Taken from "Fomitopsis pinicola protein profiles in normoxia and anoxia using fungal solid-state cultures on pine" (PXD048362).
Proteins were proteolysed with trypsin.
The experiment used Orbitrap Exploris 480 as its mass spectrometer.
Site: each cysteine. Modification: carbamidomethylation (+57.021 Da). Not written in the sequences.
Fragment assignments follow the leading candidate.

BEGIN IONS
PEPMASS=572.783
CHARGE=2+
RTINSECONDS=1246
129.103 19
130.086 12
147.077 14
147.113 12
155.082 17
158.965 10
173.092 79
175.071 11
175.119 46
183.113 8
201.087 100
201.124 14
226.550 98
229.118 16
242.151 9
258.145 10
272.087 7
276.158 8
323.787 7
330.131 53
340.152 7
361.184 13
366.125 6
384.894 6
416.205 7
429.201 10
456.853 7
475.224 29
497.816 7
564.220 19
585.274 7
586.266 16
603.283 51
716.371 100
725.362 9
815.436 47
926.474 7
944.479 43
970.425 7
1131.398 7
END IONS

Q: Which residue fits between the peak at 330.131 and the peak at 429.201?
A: It works out to 99.070, which fits valine (V) (residue mass 99.068).

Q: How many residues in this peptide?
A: It contains 10 residues.

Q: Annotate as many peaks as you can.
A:
175.119 → y1 +R
361.184 → y3 +AD
475.224 → y4 +N
603.283 → y5 +Q
716.371 → y6 +L
815.436 → y7 +V
944.479 → y8 +E
201.087 → b2 +AE
330.131 → b3 +E
429.201 → b4 +V
585.274 → y5-H2O
586.266 → y5-NH3
926.474 → y8-H2O
173.092 → a2
201.124 → internal EV-CO
229.118 → internal EV
242.151 → internal LQ

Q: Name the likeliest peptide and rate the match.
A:
- AEEVLQNADR (prob. 99%)

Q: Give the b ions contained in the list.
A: b2, b3 and b4.

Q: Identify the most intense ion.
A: The signal at m/z 201.087 is annotated b2: the first 2 residues (AE), charge 1+.